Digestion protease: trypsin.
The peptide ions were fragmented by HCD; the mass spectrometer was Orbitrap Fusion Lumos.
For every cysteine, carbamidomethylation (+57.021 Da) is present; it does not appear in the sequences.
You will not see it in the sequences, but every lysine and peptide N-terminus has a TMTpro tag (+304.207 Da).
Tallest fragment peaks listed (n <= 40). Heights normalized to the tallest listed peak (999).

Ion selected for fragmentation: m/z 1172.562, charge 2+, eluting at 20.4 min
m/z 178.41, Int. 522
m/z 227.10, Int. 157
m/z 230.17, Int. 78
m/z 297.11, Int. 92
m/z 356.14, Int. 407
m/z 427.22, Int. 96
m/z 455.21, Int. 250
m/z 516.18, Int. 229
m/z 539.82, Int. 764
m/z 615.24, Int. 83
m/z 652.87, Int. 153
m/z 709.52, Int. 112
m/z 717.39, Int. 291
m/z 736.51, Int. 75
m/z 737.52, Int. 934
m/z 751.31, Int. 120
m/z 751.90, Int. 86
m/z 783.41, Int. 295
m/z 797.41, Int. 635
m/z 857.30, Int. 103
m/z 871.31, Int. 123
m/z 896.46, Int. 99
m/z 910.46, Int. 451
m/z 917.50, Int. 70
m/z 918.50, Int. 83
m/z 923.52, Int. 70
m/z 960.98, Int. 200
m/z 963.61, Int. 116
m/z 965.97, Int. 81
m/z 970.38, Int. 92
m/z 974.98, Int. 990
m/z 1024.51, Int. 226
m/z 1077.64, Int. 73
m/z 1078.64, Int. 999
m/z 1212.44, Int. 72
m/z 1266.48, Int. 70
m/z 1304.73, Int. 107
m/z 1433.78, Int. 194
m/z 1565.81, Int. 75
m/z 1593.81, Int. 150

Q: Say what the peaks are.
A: 297.11 y2, 751.31 y6, 1266.48 y10, 737.52 b1, 963.61 b3, 1078.64 b4, 1304.73 b6, 1433.78 b7, 717.39 b7++, 1593.81 b8, 797.41 b8++, 910.46 b10++, 974.98 b11++, 1024.51 b12++, 965.97 b11-H2O++, 709.52 a1, 1565.81 a8, 227.10 internal PE, 356.14 internal PEE, 455.21 internal PEEV, 516.18 internal PEEC

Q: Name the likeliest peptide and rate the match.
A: KPEDPEECPEEVYD (prob. 0.99)